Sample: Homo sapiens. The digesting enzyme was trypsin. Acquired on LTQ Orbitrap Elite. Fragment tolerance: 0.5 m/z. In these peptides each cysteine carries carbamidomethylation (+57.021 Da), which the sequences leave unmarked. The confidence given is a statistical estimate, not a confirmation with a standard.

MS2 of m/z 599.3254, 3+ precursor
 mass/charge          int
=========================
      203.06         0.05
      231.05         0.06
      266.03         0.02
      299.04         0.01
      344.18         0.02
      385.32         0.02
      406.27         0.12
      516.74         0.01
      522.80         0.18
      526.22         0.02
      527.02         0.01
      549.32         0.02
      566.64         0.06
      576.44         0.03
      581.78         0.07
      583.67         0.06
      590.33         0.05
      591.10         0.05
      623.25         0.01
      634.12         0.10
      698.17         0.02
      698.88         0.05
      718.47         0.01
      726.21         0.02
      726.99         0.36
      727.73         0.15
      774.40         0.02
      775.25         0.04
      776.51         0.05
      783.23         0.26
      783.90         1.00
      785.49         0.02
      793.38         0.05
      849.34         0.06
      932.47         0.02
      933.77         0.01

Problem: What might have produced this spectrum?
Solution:
* VMLGETNPADSK[Label:2H(4)]PGTIR[Label:13C(6)] - confident, 99%

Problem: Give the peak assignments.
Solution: 549.32 [y5+]; 634.12 [y12++]; 726.99 [y14++]; 783.90 [y15++]; 522.80 [y15+++]; 231.05 [b2+]; 344.18 [b3+]; 774.40 [y15-H2O++]; 203.06 [a2+]

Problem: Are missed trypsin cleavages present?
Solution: No.

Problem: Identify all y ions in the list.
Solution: y5, y12, y14 and y15.